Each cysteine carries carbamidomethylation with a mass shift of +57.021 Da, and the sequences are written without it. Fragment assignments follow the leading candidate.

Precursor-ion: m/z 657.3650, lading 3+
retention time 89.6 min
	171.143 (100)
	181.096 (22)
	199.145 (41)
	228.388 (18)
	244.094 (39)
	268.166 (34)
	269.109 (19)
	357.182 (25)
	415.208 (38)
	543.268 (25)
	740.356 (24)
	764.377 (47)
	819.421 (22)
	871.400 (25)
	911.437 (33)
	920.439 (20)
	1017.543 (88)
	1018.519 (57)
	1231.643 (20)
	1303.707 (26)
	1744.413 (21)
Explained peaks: y3 +HMK at 415.208; y4 +Q at 543.268; y6 +YL at 819.421; y10 at 1231.643; b2 +VV at 199.145
Ranked matches:
  VVENLLATLPTYLQHMK: fairly confident, 90%
PTMs: none | Elemental formula: C90H148N22O25S | Precursor error: +1.3 ppm | Share of listed intensity explained: 19% | Backbone bonds with an ion: 5 of 16 | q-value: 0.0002 | From protein: Septation ring formation regulator EzrA (ezrA, Q97RK0) | Residues: 311-327 | Stretches of unproven order: E3-A7, T8-T11, Y12-L13, H15-K17

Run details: The biological source of the sample is Streptococcus pneumoniae TIGR4. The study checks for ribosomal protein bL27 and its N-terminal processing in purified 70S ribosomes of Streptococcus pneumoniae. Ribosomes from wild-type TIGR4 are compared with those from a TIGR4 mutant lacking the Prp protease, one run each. The sample: strain: TIGR4; material: purified 70S ribosome; genotype: wild type; extract: in-gel trypsin digest, three gel slices. Digestion enzyme: trypsin. The mass spectrometer used for acquisition was Q Exactive HF.